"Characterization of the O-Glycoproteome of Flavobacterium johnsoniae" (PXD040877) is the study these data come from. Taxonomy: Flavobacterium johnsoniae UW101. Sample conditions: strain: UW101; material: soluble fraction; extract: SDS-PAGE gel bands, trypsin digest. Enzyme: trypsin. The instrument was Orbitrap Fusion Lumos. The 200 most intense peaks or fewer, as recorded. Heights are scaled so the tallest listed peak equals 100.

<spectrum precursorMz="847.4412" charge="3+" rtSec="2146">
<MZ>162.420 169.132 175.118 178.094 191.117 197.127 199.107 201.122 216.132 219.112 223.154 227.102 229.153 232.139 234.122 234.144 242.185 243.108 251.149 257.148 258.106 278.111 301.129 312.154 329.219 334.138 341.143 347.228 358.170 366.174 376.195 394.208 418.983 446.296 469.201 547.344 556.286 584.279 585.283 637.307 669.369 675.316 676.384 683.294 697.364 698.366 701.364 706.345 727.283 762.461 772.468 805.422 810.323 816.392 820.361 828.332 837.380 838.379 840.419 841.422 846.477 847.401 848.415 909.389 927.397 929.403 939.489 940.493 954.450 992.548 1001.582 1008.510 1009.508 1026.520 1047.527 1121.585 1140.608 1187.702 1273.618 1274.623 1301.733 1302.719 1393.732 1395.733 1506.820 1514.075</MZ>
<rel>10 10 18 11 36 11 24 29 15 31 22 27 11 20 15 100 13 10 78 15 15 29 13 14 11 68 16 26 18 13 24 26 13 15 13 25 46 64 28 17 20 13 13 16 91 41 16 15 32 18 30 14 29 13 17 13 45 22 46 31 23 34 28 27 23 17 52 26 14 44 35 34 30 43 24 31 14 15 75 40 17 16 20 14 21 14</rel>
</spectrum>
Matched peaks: y2 = 234.14; y3 = 347.23; y4 = 446.30; y5 = 547.34; y6 = 676.38; y7 = 805.42; y9 = 1047.53; y11 = 1273.62; y12 2+ = 701.36; b2 = 219.11; b3 = 334.14; b5 = 584.28; b6 = 697.36; b7 = 840.42; b8 = 939.49; b9 = 1026.52; y2-H2O = 216.13; y3-H2O = 329.22; y7-H2O 2+ = 394.21; b9-H2O = 1008.51; b10-H2O = 1121.59; a2 = 191.12; a5 = 556.29; a6 = 669.37; int PE-CO = 199.11; int SL = 201.12; int IH-CO = 223.15; int PE = 227.10; int LE[Methyl]-CO = 229.15; int LK = 242.19; int NQ = 243.11; int IH = 251.15; int LE[Methyl] = 257.15; int QE = 258.11; int PEN = 341.14; int DIH = 366.17; int PENQ = 469.20; int PENQEE = 727.28; b5 iso1 = 585.28; b6 iso1 = 698.37; b7 iso1 = 841.42; b8 iso1 = 940.49; b9-H2O iso1 = 1009.51; y11 iso1 = 1274.62
Plausible peptides: {"AFDIHLE[Methyl]VSLKPENQEETVISK": "90%"}
Mods: methylation on E7; Formula: C113H182N28O38; Calculated mass: 2539.3170 Da; Cleavages seen: 16 of 21; Protein's organism: Flavobacterium johnsoniae